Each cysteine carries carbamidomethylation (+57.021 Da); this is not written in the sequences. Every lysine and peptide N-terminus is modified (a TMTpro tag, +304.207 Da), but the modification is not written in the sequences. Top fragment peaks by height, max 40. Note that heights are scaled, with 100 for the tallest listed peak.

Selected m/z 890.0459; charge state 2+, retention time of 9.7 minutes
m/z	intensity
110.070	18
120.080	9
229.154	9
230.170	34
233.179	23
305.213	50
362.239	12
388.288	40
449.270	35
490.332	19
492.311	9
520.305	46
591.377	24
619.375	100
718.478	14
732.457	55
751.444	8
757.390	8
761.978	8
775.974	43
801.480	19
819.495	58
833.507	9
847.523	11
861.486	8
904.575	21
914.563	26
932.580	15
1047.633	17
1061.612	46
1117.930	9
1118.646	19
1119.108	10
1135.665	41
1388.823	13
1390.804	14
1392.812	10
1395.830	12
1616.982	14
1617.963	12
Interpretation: GSAVISLEGKPL
Confidence: 99%
Modifications: only the fixed ones
Precursor mass error: -1.5 ppm
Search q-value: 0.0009
Neutral mass: 1778.077 Da
Peptide ends: one end was not made by the enzyme
Residues whose order the peaks leave open: P11-L12
Ions assigned: 229.154: y2; 718.478: y4; 847.523: y5; 1047.633: y7; 362.239: b1; 449.270: b2; 520.305: b3; 619.375: b4; 732.457: b5; 819.495: b6; 932.580: b7; 1061.612: b8; 1118.646: b9; 775.974: b10++; 801.480: b6-H2O; 914.563: b7-H2O; 492.311: a3; 591.377: a4; 904.575: a7; 490.332: internal-GK; 305.213: intact tag

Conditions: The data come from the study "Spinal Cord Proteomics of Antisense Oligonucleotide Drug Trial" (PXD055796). The sample analysed here came from Homo sapiens. Conditions of this sample: run type: fraction series; material: spinal cord tissue; extract: high-pH reversed-phase peptide fraction; fraction: 06. The peptides result from digestion with trypsin. Instrument: Orbitrap Astral (fragmentation by HCD).